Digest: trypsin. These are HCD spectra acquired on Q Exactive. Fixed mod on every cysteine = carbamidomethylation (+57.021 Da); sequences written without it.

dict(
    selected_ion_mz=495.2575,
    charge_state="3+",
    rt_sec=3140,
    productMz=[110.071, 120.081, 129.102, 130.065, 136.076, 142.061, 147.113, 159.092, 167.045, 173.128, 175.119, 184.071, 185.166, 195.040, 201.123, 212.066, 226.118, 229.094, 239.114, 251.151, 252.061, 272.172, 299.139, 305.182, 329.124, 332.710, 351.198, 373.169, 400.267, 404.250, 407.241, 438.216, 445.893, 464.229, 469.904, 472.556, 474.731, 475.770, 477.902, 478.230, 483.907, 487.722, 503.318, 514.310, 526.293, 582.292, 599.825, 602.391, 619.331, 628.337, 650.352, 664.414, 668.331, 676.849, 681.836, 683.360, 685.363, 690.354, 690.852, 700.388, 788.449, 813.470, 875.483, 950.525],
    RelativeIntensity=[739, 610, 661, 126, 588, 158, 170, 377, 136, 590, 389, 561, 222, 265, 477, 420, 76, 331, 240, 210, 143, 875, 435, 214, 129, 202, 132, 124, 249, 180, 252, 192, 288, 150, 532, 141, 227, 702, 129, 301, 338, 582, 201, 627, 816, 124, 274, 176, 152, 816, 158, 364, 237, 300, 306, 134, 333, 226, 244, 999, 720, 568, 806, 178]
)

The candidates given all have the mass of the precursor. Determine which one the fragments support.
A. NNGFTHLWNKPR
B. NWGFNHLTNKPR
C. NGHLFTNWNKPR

Answer: A
Matching b and y ions: 14 for A, 5 for B and 6 for C.

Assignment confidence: firm, 99%
Fragment ions:
Imm-H	110.071
Imm-F	120.081
Imm-W	159.092
y1	175.119
b2-NH3	212.066
b2	229.094
TH internal	239.114
HL internal	251.151
y2	272.172
y3	400.267
y6++	407.241
y7++	475.770
y4	514.310
y8++	526.293
y9++	599.825
y10-H2O++	619.331
y10++	628.337
y11-NH3++	676.849
y5-NH3	683.360
y11++	685.363
y5	700.388
y6	813.470
y7	950.525